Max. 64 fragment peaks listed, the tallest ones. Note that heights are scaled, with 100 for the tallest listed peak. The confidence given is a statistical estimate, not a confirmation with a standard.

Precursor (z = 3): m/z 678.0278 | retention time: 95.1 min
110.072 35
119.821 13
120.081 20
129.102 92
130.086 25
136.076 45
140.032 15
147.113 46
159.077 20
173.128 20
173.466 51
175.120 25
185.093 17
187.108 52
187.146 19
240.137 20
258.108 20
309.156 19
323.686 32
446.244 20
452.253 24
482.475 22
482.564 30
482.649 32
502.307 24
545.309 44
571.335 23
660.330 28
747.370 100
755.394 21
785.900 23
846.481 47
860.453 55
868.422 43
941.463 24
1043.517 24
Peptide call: K(+58.01)APPPPISPTQLSDVSSPR (likely)
Observed mass: 2031.062 Da
Peaks accounted for: {"y1": 175.120, "b2-H2O": 240.137, "b6++": 323.686, "y4": 446.244, "b4": 452.253, "internal PPPPI": 502.307, "y5": 545.309, "y6": 660.330, "y7": 747.370, "b8": 846.481, "y8": 860.453}

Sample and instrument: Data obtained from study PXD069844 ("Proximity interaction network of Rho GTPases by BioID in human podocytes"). Source organism: Homo sapiens. Sample conditions: material: immortalized podocytes, streptavidin pulldown; treatment: BioID bait Rac1; genotype: wild type. The sample was digested using trypsin. Note that the instrument was Orbitrap Fusion.